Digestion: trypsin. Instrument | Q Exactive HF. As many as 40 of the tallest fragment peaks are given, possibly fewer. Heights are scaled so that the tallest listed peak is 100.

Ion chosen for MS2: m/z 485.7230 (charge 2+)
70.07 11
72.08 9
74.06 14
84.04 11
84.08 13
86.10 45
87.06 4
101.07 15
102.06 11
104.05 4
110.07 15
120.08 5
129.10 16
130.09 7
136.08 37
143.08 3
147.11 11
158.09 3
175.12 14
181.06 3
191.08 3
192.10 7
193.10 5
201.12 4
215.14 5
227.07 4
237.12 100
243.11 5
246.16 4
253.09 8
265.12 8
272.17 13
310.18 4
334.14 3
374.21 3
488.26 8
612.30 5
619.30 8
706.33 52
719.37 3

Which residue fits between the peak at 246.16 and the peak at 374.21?
The observed gap, 128.05, agrees with the residue mass of glutamine (Q), 128.06.

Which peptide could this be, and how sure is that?
1. TYSMNQAR [0.99]

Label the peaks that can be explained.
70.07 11 n/a
72.08 9 n/a
74.06 14 a1
84.04 11 imm(Q-17)
84.08 13 n/a
86.10 45 n/a
87.06 4 imm(N)
101.07 15 imm(Q)
102.06 11 n/a
104.05 4 imm(M)
110.07 15 n/a
120.08 5 n/a
129.10 16 n/a
130.09 7 n/a
136.08 37 imm(Y)
143.08 3 n/a
147.11 11 n/a
158.09 3 y1-17
175.12 14 y1
181.06 3 n/a
191.08 3 n/a
192.10 7 n/a
193.10 5 n/a
201.12 4 n/a
215.14 5 n/a
227.07 4 n/a
237.12 100 a2
243.11 5 internal NQ
246.16 4 y2
253.09 8 n/a
265.12 8 b2
272.17 13 n/a
310.18 4 n/a
334.14 3 b3-18
374.21 3 y3
488.26 8 y4
612.30 5 n/a
619.30 8 y5
706.33 52 y6
719.37 3 n/a